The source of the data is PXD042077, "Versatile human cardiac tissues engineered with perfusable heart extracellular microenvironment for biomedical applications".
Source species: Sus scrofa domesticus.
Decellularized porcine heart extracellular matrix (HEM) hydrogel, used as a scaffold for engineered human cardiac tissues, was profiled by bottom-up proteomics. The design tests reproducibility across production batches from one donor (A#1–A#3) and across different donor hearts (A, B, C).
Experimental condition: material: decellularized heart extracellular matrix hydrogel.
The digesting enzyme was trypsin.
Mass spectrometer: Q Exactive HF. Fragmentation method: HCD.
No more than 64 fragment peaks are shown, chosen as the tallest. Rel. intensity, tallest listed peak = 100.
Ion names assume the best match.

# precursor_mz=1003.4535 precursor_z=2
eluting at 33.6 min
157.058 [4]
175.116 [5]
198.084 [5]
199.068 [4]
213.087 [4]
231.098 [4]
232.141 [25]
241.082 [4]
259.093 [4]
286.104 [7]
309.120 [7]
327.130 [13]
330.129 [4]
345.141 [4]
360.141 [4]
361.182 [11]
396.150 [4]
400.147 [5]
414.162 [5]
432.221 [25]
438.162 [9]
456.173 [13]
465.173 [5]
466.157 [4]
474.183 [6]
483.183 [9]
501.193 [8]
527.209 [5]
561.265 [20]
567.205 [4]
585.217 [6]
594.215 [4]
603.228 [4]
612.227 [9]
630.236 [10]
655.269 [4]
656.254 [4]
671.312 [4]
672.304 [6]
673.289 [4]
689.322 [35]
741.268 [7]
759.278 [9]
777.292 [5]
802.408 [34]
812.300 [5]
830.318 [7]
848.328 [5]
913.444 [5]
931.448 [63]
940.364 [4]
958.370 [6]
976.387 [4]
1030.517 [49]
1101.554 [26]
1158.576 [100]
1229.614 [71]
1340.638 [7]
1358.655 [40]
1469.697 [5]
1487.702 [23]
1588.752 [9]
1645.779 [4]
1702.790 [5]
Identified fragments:
213.09,TE-18 internal
231.10,TE internal
232.14,y2
241.08,EE-18 internal
259.09,EE internal
286.10,b3-18
330.13,EEA internal
345.14,EGGT internal
360.14,TEE internal
361.18,y3
400.15,b5-18
432.22,y4
501.19,b6-18
561.27,y5
630.24,b7-18
671.31,y6-18
689.32,y6
759.28,b8-18
777.29,b8
802.41,y7
830.32,b9-18
848.33,b9
913.44,y8-18
931.45,y8
958.37,b11-18
976.39,b11
1030.52,y9
1101.55,y10
1158.58,y11
1229.61,y12
1340.64,y13-18
1358.66,y13
1469.70,y14-18
1487.70,y14
1588.75,y15
1645.78,y16
1702.79,y17
Best hit: SSEGGTEEAGAVEIQEAEGR
Assignment confidence: 0.99
Modified residues: none
Chemical formula: C79H128N24O37
Explained intensity: 81%
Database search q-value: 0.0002
Neutral mass: 2004.892 Da